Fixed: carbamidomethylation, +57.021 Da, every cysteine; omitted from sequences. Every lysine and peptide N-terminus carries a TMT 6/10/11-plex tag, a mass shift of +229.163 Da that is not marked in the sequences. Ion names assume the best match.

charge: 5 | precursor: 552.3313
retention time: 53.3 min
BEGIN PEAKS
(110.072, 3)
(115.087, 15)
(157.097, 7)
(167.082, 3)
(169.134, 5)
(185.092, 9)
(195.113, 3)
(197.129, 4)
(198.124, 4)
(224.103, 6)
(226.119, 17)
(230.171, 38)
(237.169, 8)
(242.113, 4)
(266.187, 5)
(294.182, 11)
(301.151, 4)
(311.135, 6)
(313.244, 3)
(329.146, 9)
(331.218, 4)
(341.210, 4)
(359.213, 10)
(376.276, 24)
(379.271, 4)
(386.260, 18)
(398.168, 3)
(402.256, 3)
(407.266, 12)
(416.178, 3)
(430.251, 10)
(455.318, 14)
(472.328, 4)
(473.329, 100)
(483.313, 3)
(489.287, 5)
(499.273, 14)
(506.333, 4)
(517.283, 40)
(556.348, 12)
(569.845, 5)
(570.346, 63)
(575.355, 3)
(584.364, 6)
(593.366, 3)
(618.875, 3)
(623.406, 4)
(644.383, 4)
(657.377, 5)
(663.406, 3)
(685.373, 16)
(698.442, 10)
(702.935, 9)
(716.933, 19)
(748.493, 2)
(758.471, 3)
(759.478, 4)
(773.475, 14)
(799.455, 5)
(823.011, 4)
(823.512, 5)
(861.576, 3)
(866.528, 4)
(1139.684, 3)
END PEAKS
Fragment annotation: {"y1 +K": 376.28, "y2 +P": 473.33, "y2++": 237.17, "y4 +PQ": 698.44, "b1 +E": 359.21, "b2 +A": 430.25, "b3 +S": 517.28, "b5 +PA": 685.37, "b7 +PK": 1139.68, "b7++": 570.35, "b8++ +P": 618.88, "b10++ +PV": 716.93, "b11++ +L": 773.48, "b12++ +V": 823.01, "b13++ +S": 866.53, "y2-H2O": 455.32, "y3-NH3": 584.36, "y4-NH3++": 341.21, "b3-H2O": 499.27, "a1": 331.22, "a2": 402.26, "a3": 489.29, "a5": 657.38, "SP-CO internal": 157.10, "SP-H2O internal": 167.08, "PV-CO internal": 169.13, "SP internal": 185.09, "PP internal": 195.11, "PV internal": 197.13, "PQ-CO internal": 198.12, "PSG-H2O internal": 224.10, "PQ internal": 226.12, "PSG internal": 242.11, "PPV internal": 294.18, "SPSG internal": 329.15, "PPVL internal": 407.27, "PPVLV internal": 506.33, "PPVLVS internal": 593.37, "PAPK internal": 623.41, "PKPPV internal": 748.49, "PKPPVL internal": 861.58, "tag ion": 230.17, "b12++ 13C": 823.51}
Plausible peptides:
1) EASPAPKPPVLVSPSGSPQPK, 99%
Modified residues: only the fixed ones; Elemental formula: C117[13C]12H212N27[15N]3O35; Residues whose order the peaks leave open: P4-A5, P6-K7, P9-V10, P14-S17, P18-Q19

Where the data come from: Sample origin: Mus musculus. The proteins were cleaved with trypsin. These spectra were measured on Q Exactive HF.